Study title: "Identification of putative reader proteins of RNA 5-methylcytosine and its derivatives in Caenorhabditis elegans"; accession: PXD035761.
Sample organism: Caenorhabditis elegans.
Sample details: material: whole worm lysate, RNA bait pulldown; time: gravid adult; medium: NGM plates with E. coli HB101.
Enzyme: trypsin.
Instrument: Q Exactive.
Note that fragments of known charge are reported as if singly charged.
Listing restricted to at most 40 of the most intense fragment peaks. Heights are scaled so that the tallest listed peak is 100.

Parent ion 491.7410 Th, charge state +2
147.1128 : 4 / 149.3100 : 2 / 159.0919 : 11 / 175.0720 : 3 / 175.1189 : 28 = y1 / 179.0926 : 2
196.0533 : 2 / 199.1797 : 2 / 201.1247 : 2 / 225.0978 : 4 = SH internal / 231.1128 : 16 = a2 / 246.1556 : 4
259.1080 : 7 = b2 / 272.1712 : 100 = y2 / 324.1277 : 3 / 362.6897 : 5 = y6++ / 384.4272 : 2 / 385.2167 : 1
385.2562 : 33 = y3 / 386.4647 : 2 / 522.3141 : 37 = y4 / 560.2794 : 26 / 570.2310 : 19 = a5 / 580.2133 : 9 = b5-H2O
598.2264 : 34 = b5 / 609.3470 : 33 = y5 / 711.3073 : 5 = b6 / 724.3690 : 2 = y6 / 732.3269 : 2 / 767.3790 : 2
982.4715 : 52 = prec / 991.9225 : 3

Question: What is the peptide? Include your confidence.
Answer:
  [Gln->pyro-Glu]-QFDSHIPR (prob. 0.99)

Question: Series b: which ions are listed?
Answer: b2, b5 and b6.